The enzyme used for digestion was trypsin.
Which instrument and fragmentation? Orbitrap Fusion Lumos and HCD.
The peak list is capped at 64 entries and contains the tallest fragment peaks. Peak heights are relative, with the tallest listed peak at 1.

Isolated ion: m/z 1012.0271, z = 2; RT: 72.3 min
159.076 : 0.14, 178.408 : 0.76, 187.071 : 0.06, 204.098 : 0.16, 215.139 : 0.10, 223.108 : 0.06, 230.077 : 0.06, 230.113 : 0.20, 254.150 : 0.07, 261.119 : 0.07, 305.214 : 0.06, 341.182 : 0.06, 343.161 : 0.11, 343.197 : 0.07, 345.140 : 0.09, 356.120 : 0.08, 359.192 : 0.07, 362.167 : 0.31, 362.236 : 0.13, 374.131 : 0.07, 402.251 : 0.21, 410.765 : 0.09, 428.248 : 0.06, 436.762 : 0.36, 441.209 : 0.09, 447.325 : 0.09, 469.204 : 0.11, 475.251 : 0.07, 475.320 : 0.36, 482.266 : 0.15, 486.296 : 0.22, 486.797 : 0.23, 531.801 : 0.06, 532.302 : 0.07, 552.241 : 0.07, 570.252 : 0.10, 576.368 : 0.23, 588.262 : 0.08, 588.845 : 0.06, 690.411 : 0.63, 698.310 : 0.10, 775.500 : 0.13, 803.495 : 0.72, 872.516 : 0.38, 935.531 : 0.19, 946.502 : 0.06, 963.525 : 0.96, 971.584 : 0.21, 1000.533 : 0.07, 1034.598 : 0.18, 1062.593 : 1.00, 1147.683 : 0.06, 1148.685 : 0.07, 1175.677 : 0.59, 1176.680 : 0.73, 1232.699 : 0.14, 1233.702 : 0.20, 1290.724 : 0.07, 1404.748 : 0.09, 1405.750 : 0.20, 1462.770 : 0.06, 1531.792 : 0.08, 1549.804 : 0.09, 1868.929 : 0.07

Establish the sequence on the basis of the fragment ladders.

The precursor ion at m/z 1012.0271 carries charge 2+, so its neutral mass is 2022.040 Da.

y ions read from the C-terminal end; the starting point is water plus a proton (19.018):
y2 204.098: +185.080 = a gap consistent with A + N, or G + Q
y3 261.119: +57.021 = G
y4 362.167: +101.048 = T
y5 475.251: +113.084 = L/I
Mass difference, last y ion to MH+: 1547.80 = a stretch of undetermined residues

Starting from a proton (1.007), the b series reads from the N-terminus:
b1 362.236: +361.229 = G with the terminal +304.21
b2 475.320: +113.084 = L/I
b3 576.368: +101.048 = T
b4 690.411: +114.043 = N
b5 803.495: +113.084 = L/I
b6 963.525: +160.030 = C(+57.02)
b7 1062.593: +99.068 = V
b8 1175.677: +113.084 = L/I
b9 1232.699: +57.022 = G
b11 1404.748: +172.049 = a gap consistent with D + G

From b 1404.748, y 475.251 and the neutral mass: 144.06 = a gap consistent with G + S

Result: (tmtpro)-GLTNLC(cam)VLG(172.049 Da)(144.06 Da)LTG(185.080 Da), incomplete where a mass is shown. L stands for leucine or isoleucine, which have the same mass.

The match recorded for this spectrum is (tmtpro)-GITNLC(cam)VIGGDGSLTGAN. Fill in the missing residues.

172.049 Da is GD, whose residues add up to 172.048.
144.06 Da is GS, whose residues add up to 144.053.
185.080 Da is AN, whose residues add up to 185.080.
Total: 2022.038 Da calculated, 2022.040 Da from the precursor.

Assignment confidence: 99%
Identified fragments: 1062.593 [b7], 963.525 [b6], 1176.680 [b8 M+1], 803.495 [b5], 690.411 [b4], 1175.677 [b8], 475.320 [b2], 362.167 [y4], 576.368 [b3], 230.113 [int TGA], 1233.702 [b9 M+1], 935.531 [a6], 1034.598 [a7], 204.098 [y2], 1232.699 [b9], 159.076 [int TG], 775.500 [a5], 362.236 [b1], 343.161 [int IGGD], 215.139 [int IT], 447.325 [a2], 345.140 [y4-NH3], 1404.748 [b11], 475.251 [y5], 359.192 [int GSLT], 261.119 [y3], 1148.685 [a8 M+1], 343.197 [int LTGA], 230.077 [int GGD], 946.502 [b6-NH3], 1147.683 [a8], 187.071 [y2-NH3], 305.214 [intact tag]